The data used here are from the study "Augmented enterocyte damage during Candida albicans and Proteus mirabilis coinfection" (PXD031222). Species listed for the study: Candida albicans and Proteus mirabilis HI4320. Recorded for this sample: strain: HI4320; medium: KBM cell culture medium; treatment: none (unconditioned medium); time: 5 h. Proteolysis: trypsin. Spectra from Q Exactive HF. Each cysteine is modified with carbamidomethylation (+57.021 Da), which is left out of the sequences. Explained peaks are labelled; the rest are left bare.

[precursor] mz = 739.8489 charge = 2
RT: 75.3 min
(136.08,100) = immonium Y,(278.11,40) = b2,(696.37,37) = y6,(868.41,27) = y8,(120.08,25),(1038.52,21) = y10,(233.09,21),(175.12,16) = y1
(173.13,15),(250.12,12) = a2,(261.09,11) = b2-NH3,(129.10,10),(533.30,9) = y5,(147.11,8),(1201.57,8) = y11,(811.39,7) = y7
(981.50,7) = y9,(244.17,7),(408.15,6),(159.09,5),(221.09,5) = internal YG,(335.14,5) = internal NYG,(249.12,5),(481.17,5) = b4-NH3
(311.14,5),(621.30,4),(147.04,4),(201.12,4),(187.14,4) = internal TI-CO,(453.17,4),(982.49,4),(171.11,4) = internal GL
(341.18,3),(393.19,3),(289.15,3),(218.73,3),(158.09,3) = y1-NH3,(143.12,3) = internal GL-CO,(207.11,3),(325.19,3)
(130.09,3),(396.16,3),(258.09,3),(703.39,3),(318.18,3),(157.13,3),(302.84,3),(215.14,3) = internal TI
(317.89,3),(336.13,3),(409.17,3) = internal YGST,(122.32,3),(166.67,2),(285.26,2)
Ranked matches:
- YNYGLGDYGSTIR (confidence 0.99)
Mods: none
Elemental formula: C66H95N17O22
Calculated mass: 1477.6838 Da
Precursor mass error: -0.3 ppm
Intensity explained: 65%
Bond coverage: 8 of 12
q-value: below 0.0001
Protein's organism: Proteus mirabilis
Stretches of unproven order: Y1-N2, G9-I12